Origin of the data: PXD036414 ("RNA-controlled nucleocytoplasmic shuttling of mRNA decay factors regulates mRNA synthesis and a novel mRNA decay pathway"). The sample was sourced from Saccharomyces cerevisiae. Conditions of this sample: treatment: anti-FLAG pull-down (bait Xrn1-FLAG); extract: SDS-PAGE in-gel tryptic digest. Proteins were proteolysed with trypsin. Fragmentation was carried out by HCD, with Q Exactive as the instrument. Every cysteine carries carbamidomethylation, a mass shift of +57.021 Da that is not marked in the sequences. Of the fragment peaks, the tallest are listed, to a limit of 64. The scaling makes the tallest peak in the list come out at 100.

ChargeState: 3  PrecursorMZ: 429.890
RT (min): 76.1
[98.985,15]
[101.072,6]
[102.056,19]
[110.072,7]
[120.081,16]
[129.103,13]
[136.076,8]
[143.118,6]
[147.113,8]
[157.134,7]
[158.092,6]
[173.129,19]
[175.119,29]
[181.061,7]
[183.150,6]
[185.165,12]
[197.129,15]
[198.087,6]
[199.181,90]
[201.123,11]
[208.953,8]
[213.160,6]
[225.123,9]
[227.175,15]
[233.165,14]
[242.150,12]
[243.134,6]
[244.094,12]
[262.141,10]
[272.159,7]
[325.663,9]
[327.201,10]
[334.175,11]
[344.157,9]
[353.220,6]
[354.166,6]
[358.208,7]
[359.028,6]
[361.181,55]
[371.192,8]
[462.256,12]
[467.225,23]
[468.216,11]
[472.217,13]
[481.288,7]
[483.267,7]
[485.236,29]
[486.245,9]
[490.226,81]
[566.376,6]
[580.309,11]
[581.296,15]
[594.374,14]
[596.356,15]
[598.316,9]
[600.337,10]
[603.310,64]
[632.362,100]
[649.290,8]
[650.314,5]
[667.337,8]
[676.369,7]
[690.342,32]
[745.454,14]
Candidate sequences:
1) QLENISLEGER	secure, 99%
PTMs: none | Elemental formula: C53H90N16O21 | Calculated mass: 1286.6466 Da | Matched intensity: 46% | Bond coverage: 8 of 10 | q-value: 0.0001 | Neutral mass: 1286.648 Da
Peaks accounted for: 101.07 -> a1+; 102.06 -> E immonium; 158.09 -> y1-NH3+; 173.13 -> internal IS-CO; 175.12 -> y1+; 201.12 -> internal IS; 225.12 -> b2-NH3+; 242.15 -> b2+; 243.13 -> internal LE; 244.09 -> internal EN; 344.16 -> y3-NH3+; 354.17 -> b3-NH3+; 361.18 -> y3+; 371.19 -> b3+; 467.23 -> b4-H2O+; 472.22 -> y4-H2O+; 485.24 -> b4+; 490.23 -> y4+; 581.30 -> b5-NH3+; 598.32 -> b5+; 603.31 -> y5+; 667.34 -> b6-H2O+; 690.34 -> y6+